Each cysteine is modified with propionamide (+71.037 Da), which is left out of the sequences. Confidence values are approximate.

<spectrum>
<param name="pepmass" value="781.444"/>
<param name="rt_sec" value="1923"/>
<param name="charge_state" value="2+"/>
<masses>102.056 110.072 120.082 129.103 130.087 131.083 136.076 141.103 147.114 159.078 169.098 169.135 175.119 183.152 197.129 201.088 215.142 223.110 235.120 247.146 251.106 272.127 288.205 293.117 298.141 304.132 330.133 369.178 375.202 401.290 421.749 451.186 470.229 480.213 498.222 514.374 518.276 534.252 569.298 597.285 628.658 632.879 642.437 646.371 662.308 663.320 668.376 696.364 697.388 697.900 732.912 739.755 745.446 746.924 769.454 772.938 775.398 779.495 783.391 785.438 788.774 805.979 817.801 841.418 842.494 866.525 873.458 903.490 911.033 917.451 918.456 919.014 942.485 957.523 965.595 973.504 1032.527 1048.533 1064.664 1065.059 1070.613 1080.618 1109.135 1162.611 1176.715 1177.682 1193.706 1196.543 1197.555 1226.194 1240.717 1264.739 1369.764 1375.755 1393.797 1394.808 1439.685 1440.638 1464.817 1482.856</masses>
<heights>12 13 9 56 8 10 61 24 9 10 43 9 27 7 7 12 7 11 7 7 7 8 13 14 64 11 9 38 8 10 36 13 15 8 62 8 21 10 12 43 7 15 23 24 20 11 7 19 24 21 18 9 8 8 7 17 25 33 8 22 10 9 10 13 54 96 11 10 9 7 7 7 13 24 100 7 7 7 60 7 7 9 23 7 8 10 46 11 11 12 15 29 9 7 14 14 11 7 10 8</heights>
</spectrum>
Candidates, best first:
#1 PAEAEVVSHQLLLR [near certain]
PTMs: none
Chemical formula: C69H116N20O21
Monoisotopic mass: 1560.8624 Da
Bonds covered: 13 of 13
Protein: Proline--tRNA ligase (proS, A0A1M6B4B7)
Position in protein: 15-28
Precursor neutral mass: 1560.873 Da
Peptide ends: one end was not made by the enzyme
Residues whose order the peaks leave open: none
Assignments:
102.056	imm. E
110.072	imm. H
141.103	a2
169.098	b2
175.119	y1
201.088	int(AE)
272.127	int(AEA)
288.205	y2
298.141	b3
330.133	int(EAE)
369.178	b4
401.290	y3
470.229	a5
480.213	b5-H2O
498.222	b5
514.374	y4
569.298	a6
597.285	b6
632.879	y11 2+
642.437	y5
696.364	b7
697.388	y12 2+
732.912	y13 2+
772.938	precursor-NH3 2+
779.495	y6
783.391	b8
866.525	y7
965.595	y8
1064.664	y9
1193.706	y10
1264.739	y11
1369.764	b13-H2O
1375.755	y12-H2O
1393.797	y12
1394.808	y12 M+1
1464.817	y13

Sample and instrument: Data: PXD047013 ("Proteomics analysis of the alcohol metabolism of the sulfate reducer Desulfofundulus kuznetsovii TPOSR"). The material is from Desulfofundulus sp. TPOSR. Experimental condition: strain: TPOSR (DSM 110707); genome: GCF_011393055.1; material: cells; treatment: lactate (20 mM) as electron donor; time: mid-exponential phase. For digestion, trypsin was used. For these measurements the instrument was Orbitrap Exploris 480 and fragmentation was done by HCD.